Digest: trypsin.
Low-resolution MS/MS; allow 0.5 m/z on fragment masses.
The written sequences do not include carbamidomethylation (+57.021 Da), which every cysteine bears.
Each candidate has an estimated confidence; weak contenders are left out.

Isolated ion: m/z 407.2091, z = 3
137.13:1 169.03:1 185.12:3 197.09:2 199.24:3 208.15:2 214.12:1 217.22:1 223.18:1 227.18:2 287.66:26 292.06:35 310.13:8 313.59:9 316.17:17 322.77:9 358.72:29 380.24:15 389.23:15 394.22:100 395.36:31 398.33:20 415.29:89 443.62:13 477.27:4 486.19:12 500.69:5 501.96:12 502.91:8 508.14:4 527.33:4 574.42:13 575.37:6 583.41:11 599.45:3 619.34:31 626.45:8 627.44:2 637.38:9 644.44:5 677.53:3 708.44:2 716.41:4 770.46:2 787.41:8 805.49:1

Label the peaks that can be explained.
185.12 (y1 +R[+10.0083]), 316.17 (y2 +M), 415.29 (y3 +V), 208.15 (y3(2+)), 486.19 (y4 +A), 583.41 (y5 +P), 292.06 (y5(2+)), 380.24 (b3 +EIH), 637.38 (b5 +EQ), 805.49 (b7 +PA), 398.33 (y3-NH3), 619.34 (b5-H2O), 310.13 (b5-H2O(2+)), 716.41 (b6-H2O), 787.41 (b7-H2O), 394.22 (b7-H2O(2+))

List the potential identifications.
EIHEQPAVMR[+10.0083] 0.99